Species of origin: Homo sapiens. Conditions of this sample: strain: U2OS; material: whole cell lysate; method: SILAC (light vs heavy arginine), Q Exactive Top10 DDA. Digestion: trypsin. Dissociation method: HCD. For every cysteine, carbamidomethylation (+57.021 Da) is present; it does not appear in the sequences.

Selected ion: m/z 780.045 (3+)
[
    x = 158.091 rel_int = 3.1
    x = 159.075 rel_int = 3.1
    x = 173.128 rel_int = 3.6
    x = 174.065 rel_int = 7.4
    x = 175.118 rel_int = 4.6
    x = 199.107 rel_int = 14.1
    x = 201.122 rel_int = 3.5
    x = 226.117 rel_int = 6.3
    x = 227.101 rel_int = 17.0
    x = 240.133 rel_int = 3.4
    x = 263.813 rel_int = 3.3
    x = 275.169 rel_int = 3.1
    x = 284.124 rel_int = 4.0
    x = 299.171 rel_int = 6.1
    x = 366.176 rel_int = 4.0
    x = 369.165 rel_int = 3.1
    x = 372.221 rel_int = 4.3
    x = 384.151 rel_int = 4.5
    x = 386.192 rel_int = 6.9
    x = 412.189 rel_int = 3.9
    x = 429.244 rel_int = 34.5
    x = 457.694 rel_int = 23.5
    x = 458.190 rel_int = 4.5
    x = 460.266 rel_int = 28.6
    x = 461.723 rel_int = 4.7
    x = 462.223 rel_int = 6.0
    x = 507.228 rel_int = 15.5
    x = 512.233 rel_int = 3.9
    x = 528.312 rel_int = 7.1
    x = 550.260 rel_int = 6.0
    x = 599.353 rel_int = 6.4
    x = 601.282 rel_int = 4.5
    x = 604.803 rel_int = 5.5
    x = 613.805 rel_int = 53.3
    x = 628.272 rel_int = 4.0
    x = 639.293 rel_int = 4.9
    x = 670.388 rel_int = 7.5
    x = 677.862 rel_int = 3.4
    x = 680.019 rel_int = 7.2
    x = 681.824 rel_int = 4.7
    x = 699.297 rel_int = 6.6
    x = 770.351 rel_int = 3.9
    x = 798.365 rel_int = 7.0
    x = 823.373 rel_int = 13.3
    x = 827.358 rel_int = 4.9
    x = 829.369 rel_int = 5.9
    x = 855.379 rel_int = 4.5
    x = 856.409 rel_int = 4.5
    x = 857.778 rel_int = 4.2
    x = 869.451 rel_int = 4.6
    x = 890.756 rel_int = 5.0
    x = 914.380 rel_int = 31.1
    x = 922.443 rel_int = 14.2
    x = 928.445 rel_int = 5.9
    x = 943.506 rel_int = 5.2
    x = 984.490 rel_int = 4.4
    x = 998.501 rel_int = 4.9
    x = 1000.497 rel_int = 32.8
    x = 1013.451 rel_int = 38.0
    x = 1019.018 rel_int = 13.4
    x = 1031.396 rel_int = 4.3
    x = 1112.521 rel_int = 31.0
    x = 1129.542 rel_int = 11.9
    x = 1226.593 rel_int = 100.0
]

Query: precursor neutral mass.
2337.113 Da. Working: subtract the proton mass 1.00728 from the m/z, then multiply by 3.

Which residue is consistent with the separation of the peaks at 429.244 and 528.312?
The two peaks differ by 99.068; this matches valine (V), residue mass 99.068.

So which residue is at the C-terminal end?
That is lysine (K).

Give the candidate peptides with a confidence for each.
#1 SPHEVFGCVVPEGGSQ(deam)AAVGPQK (confidence 0.99)

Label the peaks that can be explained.
| m/z | ion |
|---|---|
| 275.169 | y2 |
| 372.221 | y3 |
| 429.244 | y4 |
| 528.312 | y5 |
| 599.353 | y6 |
| 670.388 | y7 |
| 1000.497 | y11 |
| 1129.542 | y12 |
| 1226.593 | y13 |
| 613.805 | y13 2+ |
| 550.260 | b5 |
| 914.380 | b8 |
| 457.694 | b8 2+ |
| 1013.451 | b9 |
| 507.228 | b9 2+ |
| 1112.521 | b10 |
| 770.351 | b15 2+ |
| 869.451 | y9-NH3 |
| 604.803 | y13-H2O 2+ |
| 199.107 | internal-PE-CO |
| 226.117 | internal-PQ |
| 227.101 | internal-PE |
| 284.124 | internal-PEG |
| 299.171 | internal-AAVG |
| 366.176 | internal-HEV |

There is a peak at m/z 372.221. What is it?
The ion y3 accounts for m/z 372.221: the last 3 residues (PQK), charge 1+.